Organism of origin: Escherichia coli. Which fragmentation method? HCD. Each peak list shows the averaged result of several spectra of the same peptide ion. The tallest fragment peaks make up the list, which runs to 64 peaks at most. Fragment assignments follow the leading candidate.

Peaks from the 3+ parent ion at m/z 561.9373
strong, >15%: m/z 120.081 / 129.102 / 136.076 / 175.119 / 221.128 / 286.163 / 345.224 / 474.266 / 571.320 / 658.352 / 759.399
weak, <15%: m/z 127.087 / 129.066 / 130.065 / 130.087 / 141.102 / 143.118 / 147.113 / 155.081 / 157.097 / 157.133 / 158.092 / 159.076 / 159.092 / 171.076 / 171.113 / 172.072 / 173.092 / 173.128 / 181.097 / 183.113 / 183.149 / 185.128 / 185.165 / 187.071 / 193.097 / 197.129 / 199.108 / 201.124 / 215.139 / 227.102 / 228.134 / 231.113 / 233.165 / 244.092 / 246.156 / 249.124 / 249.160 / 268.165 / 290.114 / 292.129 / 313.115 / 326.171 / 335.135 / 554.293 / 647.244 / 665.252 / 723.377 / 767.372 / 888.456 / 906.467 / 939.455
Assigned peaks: {"immonium F": 120.081, "immonium Y": 136.076, "VA-CO internal": 143.118, "y1-NH3": 158.092, "VA internal": 171.113, "b2": 172.072, "SL-CO internal": 173.128, "y1": 175.119, "SL-H2O internal": 183.113, "PE-CO internal": 199.108, "SL internal": 201.124, "FT-CO internal": 221.128, "PE internal": 227.102, "FT-H2O internal": 231.113, "QD internal": 244.092, "y2": 246.156, "FT internal": 249.124, "y5++": 286.163, "YQ internal": 292.129, "PEV internal": 326.171, "b3": 335.135, "y3": 345.224, "y4": 474.266, "y5-NH3": 554.293, "y5": 571.320, "b6-H2O": 647.244, "y6": 658.352, "b6": 665.252, "y7": 759.399, "y8-H2O": 888.456, "y8": 906.467}
Matches:
1. NGYQDSLFTSPEVAR 99%
Formula: C73H110N20O26; Calculated mass: 1682.7900 Da; Share of listed intensity explained: 70%; Source protein: Glucose-1-phosphatase (agp, P19926); Position in protein: 267-281; Organism: Escherichia coli; Residues whose order the peaks leave open: N1-G2, Q4-S6